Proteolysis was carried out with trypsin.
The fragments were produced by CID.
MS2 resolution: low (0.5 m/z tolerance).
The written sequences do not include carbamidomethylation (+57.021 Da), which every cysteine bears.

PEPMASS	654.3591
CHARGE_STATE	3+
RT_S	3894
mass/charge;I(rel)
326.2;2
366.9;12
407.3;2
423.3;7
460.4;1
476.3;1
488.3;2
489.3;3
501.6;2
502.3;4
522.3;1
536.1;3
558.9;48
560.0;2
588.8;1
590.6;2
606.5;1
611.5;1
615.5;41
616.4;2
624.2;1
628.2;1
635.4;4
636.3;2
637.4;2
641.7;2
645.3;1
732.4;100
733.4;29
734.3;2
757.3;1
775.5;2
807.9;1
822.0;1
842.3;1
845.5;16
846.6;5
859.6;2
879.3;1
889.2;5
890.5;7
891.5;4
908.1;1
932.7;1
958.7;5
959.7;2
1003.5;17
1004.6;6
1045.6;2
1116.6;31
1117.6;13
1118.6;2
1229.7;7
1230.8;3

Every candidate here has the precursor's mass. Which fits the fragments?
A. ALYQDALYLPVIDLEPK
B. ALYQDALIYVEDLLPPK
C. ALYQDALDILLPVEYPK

It's C: ALYQDALDILLPVEYPK.

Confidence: 99%
Explained peaks:
* 366.9 = y6(2+)
* 423.3 = y7(2+)
* 502.3 = b9(2+)
* 558.9 = b10(2+)
* 615.5 = b11(2+)
* 635.4 = y5
* 732.4 = y6
* 733.4 = y6 13C
* 845.5 = y7
* 846.6 = y7 13C
* 889.2 = y15(2+)
* 890.5 = b8
* 891.5 = b8 13C
* 958.7 = y8
* 959.7 = y8 13C
* 1003.5 = b9
* 1004.6 = b9 13C
* 1116.6 = b10
* 1117.6 = b10 13C
* 1229.7 = b11
* 1230.8 = b11 13C